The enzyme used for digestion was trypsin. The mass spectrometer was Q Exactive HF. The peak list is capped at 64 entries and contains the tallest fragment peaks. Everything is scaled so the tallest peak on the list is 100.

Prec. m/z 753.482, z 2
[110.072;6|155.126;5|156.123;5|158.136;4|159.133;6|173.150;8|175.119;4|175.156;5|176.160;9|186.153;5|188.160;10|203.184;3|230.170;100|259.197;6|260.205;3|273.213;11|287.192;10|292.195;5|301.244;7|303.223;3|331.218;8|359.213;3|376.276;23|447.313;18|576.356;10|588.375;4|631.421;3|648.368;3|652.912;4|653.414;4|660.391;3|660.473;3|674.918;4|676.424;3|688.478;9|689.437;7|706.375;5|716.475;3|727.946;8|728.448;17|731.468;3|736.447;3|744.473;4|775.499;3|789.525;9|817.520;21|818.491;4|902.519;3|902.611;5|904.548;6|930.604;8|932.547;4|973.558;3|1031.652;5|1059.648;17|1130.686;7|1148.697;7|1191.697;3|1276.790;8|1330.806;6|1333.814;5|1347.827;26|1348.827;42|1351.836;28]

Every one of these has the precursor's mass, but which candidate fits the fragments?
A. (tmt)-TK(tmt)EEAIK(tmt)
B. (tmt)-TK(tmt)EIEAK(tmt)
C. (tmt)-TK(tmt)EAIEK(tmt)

B
Matched b and y ions by option: 8 for A, 12 for B and 8 for C.

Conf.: near certain
Annotated peaks: whole tag = 230.170, a1 = 303.223, b1 = 331.218, y1 = 376.276, y2 = 447.313, y3 = 576.356, y6^2 = 588.375, b2 = 688.478, y4 = 689.437, prec-H2O^2 = 744.473, a3 = 789.525, b3 = 817.520, y5 = 818.491, a4 = 902.611, b4 = 930.604, a5 = 1031.652, b5 = 1059.648, b6 = 1130.686